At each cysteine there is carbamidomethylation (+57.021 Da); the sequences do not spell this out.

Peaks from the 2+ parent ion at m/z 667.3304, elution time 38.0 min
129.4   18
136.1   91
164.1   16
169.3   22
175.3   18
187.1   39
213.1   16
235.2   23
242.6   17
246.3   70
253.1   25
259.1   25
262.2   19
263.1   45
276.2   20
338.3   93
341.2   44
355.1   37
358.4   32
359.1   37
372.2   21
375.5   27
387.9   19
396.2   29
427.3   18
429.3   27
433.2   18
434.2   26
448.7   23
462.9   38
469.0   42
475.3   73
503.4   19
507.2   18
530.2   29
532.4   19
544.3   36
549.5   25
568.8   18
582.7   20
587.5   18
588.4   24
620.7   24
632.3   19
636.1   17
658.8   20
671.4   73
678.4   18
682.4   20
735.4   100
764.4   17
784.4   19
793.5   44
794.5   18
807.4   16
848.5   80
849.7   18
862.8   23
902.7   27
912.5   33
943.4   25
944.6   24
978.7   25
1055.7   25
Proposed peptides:
1. VSGNQIM[Oxidation]INDAR: high, 99%
Modified residues: oxidation on M7; Calculated mass: 1332.6456 Da; Error: +0.5 ppm; Share of listed intensity explained: 24%; Bonds covered: 8 of 11; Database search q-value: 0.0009; From protein: Osteoblast specific factor 2-related protein (DR_0399, Q9RXB6); Protein positions: 150-161; Taxon: Deinococcus radiodurans; Precursor neutral mass: 1332.646 Da; Residues whose order the peaks leave open: V1-S2, G3-N4, N9-D10
Ion assignments: {"175.3": "y1", "187.1": "b2", "246.3": "y2", "341.2": "b4-17", "358.4": "b4", "475.3": "y4", "588.4": "y5", "735.4": "y6", "848.5": "y7"}

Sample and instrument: Digestion was done with trypsin. Fragment ions were generated by HCD. The fragment scans are low resolution (about ±0.5 m/z).